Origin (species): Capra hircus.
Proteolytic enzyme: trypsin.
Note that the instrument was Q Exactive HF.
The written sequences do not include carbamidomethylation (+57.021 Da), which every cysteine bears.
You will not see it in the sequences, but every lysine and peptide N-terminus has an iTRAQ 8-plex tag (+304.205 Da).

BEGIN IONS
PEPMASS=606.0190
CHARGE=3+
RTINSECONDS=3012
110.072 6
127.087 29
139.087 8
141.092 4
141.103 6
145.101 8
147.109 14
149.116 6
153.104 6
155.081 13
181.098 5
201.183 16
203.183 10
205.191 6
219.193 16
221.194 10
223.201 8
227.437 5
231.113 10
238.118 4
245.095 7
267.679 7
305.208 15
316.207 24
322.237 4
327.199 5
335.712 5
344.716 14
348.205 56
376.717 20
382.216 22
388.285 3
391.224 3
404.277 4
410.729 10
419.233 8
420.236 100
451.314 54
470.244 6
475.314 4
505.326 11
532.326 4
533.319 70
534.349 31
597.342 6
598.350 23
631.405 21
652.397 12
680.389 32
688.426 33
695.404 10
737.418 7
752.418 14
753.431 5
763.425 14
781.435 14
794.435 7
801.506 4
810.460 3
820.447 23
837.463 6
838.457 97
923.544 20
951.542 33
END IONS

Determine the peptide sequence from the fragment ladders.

With a charge of 3+, the precursor at m/z 606.0190 amounts to 1815.035 Da as a neutral molecule.

y ions read from the C-terminal end; the starting point is water plus a proton (19.018):
y1 451.314: +432.296 = K(+304.21)
y2 598.350: +147.036 = M(+15.99)
y3 695.404: +97.054 = P
y4 752.418: +57.014 = G
Beyond the last y ion, up to the whole peptide (MH+): 1063.62 = a gap of unknown composition

b-ion series, N-terminus onward, starting at 1.007 (a proton):
b1 420.236: +419.229 = D with the terminal +304.21
b2 533.319: +113.083 = L/I
b3 680.389: +147.070 = F
b4 781.435: +101.046 = T
b5 838.457: +57.022 = G
b6 951.542: +113.085 = L/I

The complement of y 752.418 lies 113.09 from b 951.542: L/I

Result: DIFTGLIGPM[Oxidation]K, 1815.043 Da (calculated). The ladders do not distinguish L from I.

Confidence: almost certain
Ion assignments: 127.087 internal-GP-CO, 155.081 internal-GP, 245.095 internal-PM[Oxidation], 305.208 tag ion, 316.207 y3-CH4SO++, 344.716 y4-CH4SO++, 348.205 y3++, 376.717 y4++, 420.236 b1, 451.314 y1, 505.326 a2, 533.319 b2, 534.349 y2-CH4SO, 598.350 y2, 631.405 y3-CH4SO, 652.397 a3, 680.389 b3, 688.426 y4-CH4SO, 695.404 y3, 752.418 y4, 763.425 b4-H2O, 781.435 b4, 801.506 y5-CH4SO, 810.460 a5, 820.447 b5-H2O, 838.457 b5, 923.544 a6, 951.542 b6